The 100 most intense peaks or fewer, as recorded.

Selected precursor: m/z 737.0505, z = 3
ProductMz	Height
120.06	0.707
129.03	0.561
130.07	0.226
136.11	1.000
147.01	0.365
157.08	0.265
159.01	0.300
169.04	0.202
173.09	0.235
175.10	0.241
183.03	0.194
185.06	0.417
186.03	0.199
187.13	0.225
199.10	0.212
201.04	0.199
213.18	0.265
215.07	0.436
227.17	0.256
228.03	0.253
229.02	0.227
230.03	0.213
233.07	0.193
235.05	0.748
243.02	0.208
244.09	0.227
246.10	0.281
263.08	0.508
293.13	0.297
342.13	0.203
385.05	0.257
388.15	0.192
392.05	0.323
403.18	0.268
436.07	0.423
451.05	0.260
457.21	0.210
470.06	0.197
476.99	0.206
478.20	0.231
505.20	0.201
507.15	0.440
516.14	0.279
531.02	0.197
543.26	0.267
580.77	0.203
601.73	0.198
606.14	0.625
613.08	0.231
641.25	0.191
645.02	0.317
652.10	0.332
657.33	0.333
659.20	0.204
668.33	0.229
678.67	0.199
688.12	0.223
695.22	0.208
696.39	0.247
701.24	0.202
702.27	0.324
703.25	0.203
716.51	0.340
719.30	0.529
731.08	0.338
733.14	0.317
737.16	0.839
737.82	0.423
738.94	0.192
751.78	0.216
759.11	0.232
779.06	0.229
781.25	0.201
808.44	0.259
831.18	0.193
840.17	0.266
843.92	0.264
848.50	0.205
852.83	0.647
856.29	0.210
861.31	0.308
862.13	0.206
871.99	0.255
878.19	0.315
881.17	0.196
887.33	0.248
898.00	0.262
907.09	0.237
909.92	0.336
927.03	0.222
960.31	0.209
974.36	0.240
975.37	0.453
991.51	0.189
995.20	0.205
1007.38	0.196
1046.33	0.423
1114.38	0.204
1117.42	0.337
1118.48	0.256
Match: VYEIC(+57.02)LNSLAALEDIAMKR (99%)
Modifications: carbamidomethylation on C5 | Precursor error: +0.6 ppm
Marked peaks: immonium Y = 136.11, a2 = 235.05, y15++ or b15++ = 852.83, b2 = 263.08, y8 = 975.37, y13++ = 716.51, precursor-H2O+++ = 731.08, y10 = 1117.42, y16++ = 909.92, b3 = 392.05, y6 = 733.14, b15-H2O++ or y15-H2O++ = 843.92, y10 isotope = 1118.48, y1 = 175.10, y17++ = 974.36, y12++ = 659.20, y4 = 505.20

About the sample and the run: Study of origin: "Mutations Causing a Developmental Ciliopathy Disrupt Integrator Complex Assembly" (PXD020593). Organisms in this study: Drosophila melanogaster and Homo sapiens. Sample details: strain: S2. The peptides result from digestion with trypsin. Acquisition instrument: Orbitrap Fusion. Expect fragment mass errors of up to 0.5 m/z.